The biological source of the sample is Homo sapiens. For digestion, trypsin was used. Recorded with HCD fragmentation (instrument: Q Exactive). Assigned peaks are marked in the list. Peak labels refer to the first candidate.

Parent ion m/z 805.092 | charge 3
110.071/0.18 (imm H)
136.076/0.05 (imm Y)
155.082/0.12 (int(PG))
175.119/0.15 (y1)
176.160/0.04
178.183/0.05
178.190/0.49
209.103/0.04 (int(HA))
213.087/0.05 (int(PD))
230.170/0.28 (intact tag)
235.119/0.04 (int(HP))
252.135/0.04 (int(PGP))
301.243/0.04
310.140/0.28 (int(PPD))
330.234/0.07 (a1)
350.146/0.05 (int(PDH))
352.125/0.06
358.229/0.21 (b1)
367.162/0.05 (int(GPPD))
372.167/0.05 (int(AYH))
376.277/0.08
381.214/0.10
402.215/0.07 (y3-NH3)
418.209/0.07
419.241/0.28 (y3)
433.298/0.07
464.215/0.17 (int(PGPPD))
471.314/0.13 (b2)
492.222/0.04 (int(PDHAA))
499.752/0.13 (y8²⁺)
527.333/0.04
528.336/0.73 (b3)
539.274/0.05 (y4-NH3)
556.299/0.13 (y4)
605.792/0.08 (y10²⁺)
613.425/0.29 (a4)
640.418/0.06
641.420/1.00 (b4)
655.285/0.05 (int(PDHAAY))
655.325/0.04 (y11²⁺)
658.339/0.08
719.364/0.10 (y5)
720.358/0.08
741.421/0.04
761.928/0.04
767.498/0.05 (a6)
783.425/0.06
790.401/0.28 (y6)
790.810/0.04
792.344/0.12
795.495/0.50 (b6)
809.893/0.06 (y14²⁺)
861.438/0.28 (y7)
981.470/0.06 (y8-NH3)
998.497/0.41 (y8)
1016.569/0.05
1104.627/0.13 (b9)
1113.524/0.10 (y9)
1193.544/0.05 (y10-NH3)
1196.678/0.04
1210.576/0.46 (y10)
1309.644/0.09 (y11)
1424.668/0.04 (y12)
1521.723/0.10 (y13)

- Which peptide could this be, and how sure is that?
  [TMT6plex]-QLGLPGPPDVPDHAAYHPFR
P(correct): 0.99

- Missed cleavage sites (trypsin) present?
  No missed sites.

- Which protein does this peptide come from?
  Inter-alpha-trypsin inhibitor heavy chain H4 (ITIH4, Q14624), residues 669 to 688.

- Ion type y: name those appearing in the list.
  y1, y3, y4, y5, y6, y7, y8, y9, y10, y11, y12, y13 and y14.

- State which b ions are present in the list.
  b1, b2, b3, b4, b6 and b9.